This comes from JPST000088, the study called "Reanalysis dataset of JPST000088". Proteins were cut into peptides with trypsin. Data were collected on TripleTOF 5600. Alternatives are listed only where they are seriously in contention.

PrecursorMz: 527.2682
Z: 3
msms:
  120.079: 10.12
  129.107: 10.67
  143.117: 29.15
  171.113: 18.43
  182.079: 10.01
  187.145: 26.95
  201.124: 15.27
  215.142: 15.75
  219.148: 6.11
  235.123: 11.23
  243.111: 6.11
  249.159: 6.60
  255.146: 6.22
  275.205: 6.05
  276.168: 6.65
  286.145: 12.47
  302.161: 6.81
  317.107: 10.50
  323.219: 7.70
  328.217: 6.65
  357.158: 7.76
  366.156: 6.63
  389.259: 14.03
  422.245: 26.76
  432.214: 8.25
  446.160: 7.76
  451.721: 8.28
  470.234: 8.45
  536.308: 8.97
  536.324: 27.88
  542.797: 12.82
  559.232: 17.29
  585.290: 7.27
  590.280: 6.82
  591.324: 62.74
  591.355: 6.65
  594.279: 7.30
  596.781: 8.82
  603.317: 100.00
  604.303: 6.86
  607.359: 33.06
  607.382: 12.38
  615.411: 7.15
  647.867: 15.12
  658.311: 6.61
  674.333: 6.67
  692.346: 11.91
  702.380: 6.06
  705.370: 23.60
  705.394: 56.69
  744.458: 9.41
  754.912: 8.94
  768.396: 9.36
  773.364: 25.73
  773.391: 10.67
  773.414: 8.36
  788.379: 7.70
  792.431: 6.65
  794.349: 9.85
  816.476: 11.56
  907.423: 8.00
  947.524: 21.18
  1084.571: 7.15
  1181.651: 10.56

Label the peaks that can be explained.
* 603.317 = y11-H2O^2+
* 607.359 = y5
* 536.324 = y4
* 389.259 = y3
* 120.079 = Imm-F
* 470.234 = b4
* 357.158 = b3
* 788.379 = b7
* 674.333 = b6
* 276.168 = y2
* 792.431 = y7
* 243.111 = b2

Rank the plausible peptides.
{"NQNIGFNNAAFITR": "99%"}